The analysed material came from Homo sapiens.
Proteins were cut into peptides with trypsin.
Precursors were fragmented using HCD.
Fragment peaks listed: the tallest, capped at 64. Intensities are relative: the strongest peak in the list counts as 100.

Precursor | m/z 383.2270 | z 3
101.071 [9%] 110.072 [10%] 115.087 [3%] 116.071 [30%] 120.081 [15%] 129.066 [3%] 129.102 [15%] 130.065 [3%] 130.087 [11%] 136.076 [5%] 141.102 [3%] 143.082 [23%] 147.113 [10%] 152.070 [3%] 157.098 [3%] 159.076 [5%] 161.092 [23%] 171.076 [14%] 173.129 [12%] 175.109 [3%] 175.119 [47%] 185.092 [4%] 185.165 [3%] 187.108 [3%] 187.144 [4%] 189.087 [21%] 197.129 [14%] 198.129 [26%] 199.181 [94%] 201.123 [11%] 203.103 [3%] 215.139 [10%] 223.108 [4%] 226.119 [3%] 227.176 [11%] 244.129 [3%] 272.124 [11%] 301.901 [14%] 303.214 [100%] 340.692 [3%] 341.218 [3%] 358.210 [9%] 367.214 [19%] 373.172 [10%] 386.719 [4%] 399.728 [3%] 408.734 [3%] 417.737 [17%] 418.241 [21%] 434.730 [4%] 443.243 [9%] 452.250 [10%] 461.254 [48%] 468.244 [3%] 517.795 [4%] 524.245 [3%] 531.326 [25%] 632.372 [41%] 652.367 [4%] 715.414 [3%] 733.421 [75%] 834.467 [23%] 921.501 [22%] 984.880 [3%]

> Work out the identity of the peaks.
mz,ion
175.119,y1 +R
303.214,y2 +K
418.241,y3 +N[Deamidated]
531.326,y4 +L
632.372,y5 +T
733.421,y6 +T
367.214,y6^2
834.467,y7 +T
417.737,y7^2
921.501,y8 +S
461.254,y8^2
517.795,y9^2 +I
227.176,b2 +II
715.414,y6-H2O
358.210,y6-H2O^2
408.734,y7-H2O^2
452.250,y8-H2O^2
199.181,a2
161.092,int. ST-CO
171.076,int. ST-H2O
173.129,int. IS-CO
175.109,int. TT-CO
185.092,int. TT-H2O
187.144,int. TL-CO
189.087,int. ST
197.129,int. TL-H2O
201.123,int. IS
203.103,int. TT
215.139,int. TL
244.129,int. N[Deamidated]K

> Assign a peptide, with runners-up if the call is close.
IISTTTLN[Deamidated]KR
Confidence: high, 99%
Alternative assignments: none found

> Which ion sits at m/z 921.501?
It is y8 at m/z 921.501: the last 8 residues (STTTLNKR), charge 1+.

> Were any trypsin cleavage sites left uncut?
1; cleavage was missed after K9.